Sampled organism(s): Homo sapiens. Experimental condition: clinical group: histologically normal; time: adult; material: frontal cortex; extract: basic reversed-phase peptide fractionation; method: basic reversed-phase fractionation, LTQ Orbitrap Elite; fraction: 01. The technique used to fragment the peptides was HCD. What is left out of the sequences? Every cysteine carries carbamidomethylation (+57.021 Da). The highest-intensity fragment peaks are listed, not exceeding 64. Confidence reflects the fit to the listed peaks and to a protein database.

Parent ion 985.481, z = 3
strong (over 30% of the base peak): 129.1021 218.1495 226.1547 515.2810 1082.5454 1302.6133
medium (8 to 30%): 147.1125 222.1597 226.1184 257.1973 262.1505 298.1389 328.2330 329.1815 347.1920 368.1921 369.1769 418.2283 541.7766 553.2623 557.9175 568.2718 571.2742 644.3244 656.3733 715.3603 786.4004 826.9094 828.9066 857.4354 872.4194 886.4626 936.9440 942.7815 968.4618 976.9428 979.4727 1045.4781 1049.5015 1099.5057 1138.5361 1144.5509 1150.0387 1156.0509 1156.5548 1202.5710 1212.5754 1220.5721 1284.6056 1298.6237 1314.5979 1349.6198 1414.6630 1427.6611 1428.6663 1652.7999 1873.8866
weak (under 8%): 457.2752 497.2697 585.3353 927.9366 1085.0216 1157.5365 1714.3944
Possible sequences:
#1 KKAEGAATEEEGTPKESEPQAAAEPAEAK | secure
PTMs: none
Elemental formula: C123H200N34O50
Calculated mass: 2953.4153 Da
From protein: Brain acid soluble protein 1 (BASP1, P80723)
Taxon: Homo sapiens
Measured neutral mass: 2953.421 Da
Residues whose order the peaks leave open: G5-A6, G12-T13, P14-K15, P19-Q20
Ion assignments: 129.1021 (b2++), 147.1125 (y1), 218.1495 (y2), 226.1184 (int PQ), 226.1547 (int PK), 257.1973 (b2), 298.1389 (int AEP), 328.2330 (b3), 329.1815 (y3-H2O), 347.1920 (y3), 368.1921 (int PQAA), 369.1769 (int AAEP), 418.2283 (y4), 457.2752 (b4), 497.2697 (b5-NH3), 515.2810 (y5), 541.7766 (y11++), 568.2718 (int PQAAAE), 571.2742 (int PKESE), 585.3353 (b6), 644.3244 (y6), 656.3733 (b7), 715.3603 (y7), 786.4004 (y8), 826.9094 (y16++), 828.9066 (b16++), 857.4354 (y9), 872.4194 (b17++), 886.4626 (b9), 927.9366 (b18-H2O++), 936.9440 (b18++), 942.7815 (y28+++), 968.4618 (y10-NH3), 979.4727 (parent-H2O+++), 1049.5015 (b20++), 1082.5454 (y11), 1085.0216 (b21++), 1099.5057 (y21++), 1144.5509 (b11), 1150.0387 (y22++), 1156.0509 (b23++), 1156.5548 (b23++ M+1), 1220.5721 (b24++), 1284.6056 (b13-H2O), 1298.6237 (y13), 1302.6133 (b13), 1349.6198 (y27++), 1427.6611 (y14), 1428.6663 (y14 M+1), 1652.7999 (y16)